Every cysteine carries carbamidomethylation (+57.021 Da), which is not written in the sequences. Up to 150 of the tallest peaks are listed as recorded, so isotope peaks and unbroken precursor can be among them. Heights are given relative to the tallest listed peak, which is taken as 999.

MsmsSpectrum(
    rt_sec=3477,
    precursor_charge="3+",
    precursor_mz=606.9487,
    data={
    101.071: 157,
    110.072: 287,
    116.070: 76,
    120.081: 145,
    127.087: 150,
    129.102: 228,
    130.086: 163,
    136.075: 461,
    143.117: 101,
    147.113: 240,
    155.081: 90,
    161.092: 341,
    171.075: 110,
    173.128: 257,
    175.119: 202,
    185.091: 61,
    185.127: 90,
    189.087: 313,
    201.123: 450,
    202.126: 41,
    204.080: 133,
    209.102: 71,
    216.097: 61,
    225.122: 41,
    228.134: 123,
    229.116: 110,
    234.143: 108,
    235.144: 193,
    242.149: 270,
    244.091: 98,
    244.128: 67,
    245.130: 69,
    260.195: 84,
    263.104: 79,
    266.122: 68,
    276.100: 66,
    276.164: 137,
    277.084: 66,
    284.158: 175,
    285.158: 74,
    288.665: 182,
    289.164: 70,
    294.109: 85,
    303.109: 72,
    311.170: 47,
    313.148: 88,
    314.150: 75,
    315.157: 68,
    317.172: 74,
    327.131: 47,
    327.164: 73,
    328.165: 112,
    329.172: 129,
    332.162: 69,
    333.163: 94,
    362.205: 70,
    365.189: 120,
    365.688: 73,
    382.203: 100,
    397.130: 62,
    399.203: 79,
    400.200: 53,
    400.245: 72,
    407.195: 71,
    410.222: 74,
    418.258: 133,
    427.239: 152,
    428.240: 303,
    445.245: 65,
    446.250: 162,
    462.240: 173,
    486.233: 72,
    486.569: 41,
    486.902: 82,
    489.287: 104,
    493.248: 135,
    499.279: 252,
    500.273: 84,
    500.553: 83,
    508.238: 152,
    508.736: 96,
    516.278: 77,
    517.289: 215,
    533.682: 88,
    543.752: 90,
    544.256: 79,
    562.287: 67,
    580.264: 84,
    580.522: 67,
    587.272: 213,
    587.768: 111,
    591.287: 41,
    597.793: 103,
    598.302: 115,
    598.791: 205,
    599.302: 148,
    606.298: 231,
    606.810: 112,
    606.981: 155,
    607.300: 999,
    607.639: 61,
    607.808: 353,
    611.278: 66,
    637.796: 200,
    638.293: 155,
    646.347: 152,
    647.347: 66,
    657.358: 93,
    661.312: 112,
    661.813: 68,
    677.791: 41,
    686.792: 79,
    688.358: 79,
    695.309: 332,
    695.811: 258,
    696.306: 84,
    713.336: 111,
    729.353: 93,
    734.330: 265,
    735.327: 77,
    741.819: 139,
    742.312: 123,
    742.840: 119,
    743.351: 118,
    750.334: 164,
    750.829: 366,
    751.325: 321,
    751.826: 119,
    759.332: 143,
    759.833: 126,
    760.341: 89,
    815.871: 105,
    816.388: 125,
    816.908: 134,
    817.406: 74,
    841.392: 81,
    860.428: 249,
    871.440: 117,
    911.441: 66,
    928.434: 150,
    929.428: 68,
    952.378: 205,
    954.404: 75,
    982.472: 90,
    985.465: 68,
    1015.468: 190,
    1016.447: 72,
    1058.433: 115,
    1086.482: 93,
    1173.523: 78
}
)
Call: TSIQDTSASSQNHWTR
Reliability: very high, 99%
PTMs: none
Chemical formula: C74H115N25O29
Calculated monoisotopic mass: 1817.8293 Da
Error: -2.7 ppm
Share of listed intensity explained: 30%
From protein: Mucin-4 (MUC4, Q99102)
Location: 186-201
Observed mass: 1817.824 Da
Explained peaks:
immonium Q	101.07
immonium H	110.07
a2	161.09
b2-H2O	171.08
y1	175.12
b2	189.09
y2	276.16
b3-H2O	284.16
y3	462.24
y8(2+)	508.24
y8(2+) 13C	508.74
y9(2+)	543.75
y14(3+)	544.26
y10(2+)	587.27
y10(2+) 13C	587.77
y4	599.30
y11(2+)	637.80
y11(2+) 13C	638.29
y12-NH3(2+)	686.79
y12(2+)	695.31
y12(2+) 13C	695.81
y5	713.34
y13-H2O(2+)	750.33
y13-NH3(2+)	750.83
y13-NH3(2+) 13C	751.33
y13-NH3(2+) 13C2	751.83
y13(2+)	759.33
y13(2+) 13C	759.83
y13(2+) 13C2	760.34
y14(2+)	815.87
y6	841.39
y7	928.43
y8	1015.47
y9	1086.48
y10	1173.52

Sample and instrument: Organism of origin: Homo sapiens. Sample details: material: colorectal tissue, microdissected cells (FFPE); clinical group: normal mucosa. Proteins were digested with trypsin. The data were collected using HCD fragmentation.